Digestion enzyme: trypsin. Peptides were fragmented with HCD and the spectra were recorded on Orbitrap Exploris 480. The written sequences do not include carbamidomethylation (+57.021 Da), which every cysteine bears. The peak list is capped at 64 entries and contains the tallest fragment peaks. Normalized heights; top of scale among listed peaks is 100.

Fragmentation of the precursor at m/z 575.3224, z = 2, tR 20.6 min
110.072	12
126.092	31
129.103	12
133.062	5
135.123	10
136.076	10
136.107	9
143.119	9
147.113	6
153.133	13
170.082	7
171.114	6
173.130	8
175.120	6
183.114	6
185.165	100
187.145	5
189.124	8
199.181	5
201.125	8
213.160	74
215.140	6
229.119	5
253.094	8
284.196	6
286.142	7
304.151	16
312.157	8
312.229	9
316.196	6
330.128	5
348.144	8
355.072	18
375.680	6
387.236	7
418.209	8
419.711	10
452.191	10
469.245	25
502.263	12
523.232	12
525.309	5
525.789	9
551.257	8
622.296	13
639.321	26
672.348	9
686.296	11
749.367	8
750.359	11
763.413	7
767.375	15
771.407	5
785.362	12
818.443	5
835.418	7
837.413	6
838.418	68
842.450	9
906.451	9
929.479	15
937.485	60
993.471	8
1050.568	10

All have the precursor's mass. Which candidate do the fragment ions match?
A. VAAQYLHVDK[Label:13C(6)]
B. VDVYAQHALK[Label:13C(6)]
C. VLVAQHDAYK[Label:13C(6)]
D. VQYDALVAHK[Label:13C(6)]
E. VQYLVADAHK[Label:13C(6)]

It's C: VLVAQHDAYK[Label:13C(6)]. Count of matched b and y ions: 4 for A, 3 for B, 15 for C, 3 for D and 3 for E.

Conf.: 0.99
Annotation:
- 110.072: imm. H
- 135.123: y1-H2O
- 136.076: imm. Y
- 136.107: y1-NH3
- 143.119: VA-CO internal
- 153.133: y1
- 171.114: VA internal
- 185.165: a2
- 213.160: b2
- 253.094: HD internal
- 284.196: LVA internal
- 312.229: b3
- 316.196: y2
- 375.680: y6-NH3^2
- 387.236: y3
- 419.711: y7^2
- 452.191: AQHD internal
- 469.245: y8^2
- 502.263: y4
- 525.789: y9^2
- 622.296: y5-NH3
- 639.321: y5
- 749.367: y6-H2O
- 750.359: y6-NH3
- 763.413: b7
- 767.375: y6
- 838.418: y7
- 937.485: y8
- 1050.568: y9